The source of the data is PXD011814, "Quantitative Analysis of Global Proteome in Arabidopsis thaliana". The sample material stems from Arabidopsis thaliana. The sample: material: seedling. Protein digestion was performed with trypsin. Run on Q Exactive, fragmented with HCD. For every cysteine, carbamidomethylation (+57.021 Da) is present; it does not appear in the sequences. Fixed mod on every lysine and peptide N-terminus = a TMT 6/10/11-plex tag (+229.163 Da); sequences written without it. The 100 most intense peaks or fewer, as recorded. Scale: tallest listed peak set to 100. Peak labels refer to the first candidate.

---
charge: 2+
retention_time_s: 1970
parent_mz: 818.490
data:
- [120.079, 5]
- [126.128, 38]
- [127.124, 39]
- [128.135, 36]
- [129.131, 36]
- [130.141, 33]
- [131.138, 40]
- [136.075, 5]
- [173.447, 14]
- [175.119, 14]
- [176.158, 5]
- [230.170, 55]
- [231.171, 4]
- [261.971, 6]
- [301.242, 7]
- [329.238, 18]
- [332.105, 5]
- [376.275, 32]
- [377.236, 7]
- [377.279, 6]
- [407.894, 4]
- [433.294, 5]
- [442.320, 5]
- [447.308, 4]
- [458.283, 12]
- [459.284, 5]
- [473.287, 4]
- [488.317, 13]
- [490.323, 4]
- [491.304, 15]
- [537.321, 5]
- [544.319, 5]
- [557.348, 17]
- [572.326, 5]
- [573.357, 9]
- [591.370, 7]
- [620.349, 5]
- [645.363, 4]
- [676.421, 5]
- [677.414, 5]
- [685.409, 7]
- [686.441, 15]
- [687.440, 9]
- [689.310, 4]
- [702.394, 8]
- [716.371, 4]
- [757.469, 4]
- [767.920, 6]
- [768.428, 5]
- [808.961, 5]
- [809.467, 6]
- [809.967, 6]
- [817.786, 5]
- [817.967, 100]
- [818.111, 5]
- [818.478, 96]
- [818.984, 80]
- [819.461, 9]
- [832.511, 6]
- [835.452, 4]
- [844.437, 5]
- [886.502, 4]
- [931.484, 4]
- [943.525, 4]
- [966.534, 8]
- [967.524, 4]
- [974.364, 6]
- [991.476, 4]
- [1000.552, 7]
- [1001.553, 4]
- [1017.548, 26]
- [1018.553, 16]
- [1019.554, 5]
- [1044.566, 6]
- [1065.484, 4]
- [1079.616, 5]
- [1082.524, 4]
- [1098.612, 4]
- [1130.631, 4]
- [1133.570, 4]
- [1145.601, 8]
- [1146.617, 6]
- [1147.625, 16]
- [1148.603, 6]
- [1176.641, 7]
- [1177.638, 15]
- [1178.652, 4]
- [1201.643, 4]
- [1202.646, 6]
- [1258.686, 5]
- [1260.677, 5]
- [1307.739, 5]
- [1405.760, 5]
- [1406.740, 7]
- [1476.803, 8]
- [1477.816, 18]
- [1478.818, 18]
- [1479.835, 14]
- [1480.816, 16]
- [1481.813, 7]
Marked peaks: y1 +K = 376.275, y6 = 966.534, y7 +I = 1079.616, y9 +LD = 1307.739, b1 +V = 329.238, b2 +L = 442.320, b3 +D = 557.348, b5 +IS = 757.469, b6 +E = 886.502, b7 +N = 1000.552, b8 +F = 1147.625, b9 +I = 1260.677, y8-H2O = 1176.641, y8-NH3 = 1177.638, y9-H2O²⁺ = 645.363, a1 = 301.242, F immonium = 120.079, cleaved tag = 230.170, reporter ion = 126.128, reporter ion = 127.124, reporter ion = 128.135, reporter ion = 129.131, reporter ion = 130.141, reporter ion = 131.138, cleaved tag iso1 = 231.171, y1 iso1 = 377.279, b7 iso1 = 1001.553
First choice: VLDISENFIK
Certainty: 0.99
Modifications: only the fixed ones; Formula: C70[13C]8H128N14[15N]2O21; Monoisotopic mass: 1634.9649 Da; Intensity explained: 37%; Backbone bonds with an ion: 9 of 9; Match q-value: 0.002; Neutral mass: 1634.965 Da